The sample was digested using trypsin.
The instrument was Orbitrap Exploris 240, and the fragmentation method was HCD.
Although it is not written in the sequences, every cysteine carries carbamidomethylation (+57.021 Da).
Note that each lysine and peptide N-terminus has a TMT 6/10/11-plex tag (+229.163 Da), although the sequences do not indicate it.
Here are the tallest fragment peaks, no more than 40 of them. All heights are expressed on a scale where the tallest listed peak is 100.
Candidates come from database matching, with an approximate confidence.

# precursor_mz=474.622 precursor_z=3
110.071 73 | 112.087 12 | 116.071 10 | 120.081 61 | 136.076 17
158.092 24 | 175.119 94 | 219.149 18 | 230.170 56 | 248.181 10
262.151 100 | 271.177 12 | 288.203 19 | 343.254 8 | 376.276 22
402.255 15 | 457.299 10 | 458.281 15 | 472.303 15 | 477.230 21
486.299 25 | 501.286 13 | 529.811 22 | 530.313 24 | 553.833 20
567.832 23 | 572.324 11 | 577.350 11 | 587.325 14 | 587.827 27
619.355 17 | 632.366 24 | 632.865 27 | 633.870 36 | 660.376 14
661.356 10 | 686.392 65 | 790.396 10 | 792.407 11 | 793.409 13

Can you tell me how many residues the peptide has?
Its length is 8 residues.

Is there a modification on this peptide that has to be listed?
No, nothing to report.

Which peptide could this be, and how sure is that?
SKEPAYIR - 0.98

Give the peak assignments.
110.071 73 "unknown" | 112.087 12 "R-NH3 immonium" | 116.071 10 "unknown" | 120.081 61 "unknown" | 136.076 17 "Y immonium"
158.092 24 "y1-NH3" | 175.119 94 "y1" | 219.149 18 "unknown" | 230.170 56 "intact tag" | 248.181 10 "unknown"
262.151 100 "unknown" | 271.177 12 "y2-NH3" | 288.203 19 "y2" | 343.254 8 "unknown" | 376.276 22 "unknown"
402.255 15 "b3++" | 457.299 10 "unknown" | 458.281 15 "unknown" | 472.303 15 "unknown" | 477.230 21 "unknown"
486.299 25 "b5++" | 501.286 13 "unknown" | 529.811 22 "unknown" | 530.313 24 "unknown" | 553.833 20 "unknown"
567.832 23 "b6++" | 572.324 11 "unknown" | 577.350 11 "unknown" | 587.325 14 "unknown" | 587.827 27 "unknown"
619.355 17 "y5" | 632.366 24 "unknown" | 632.865 27 "unknown" | 633.870 36 "unknown" | 660.376 14 "unknown"
661.356 10 "unknown" | 686.392 65 "unknown" | 790.396 10 "unknown" | 792.407 11 "unknown" | 793.409 13 "unknown"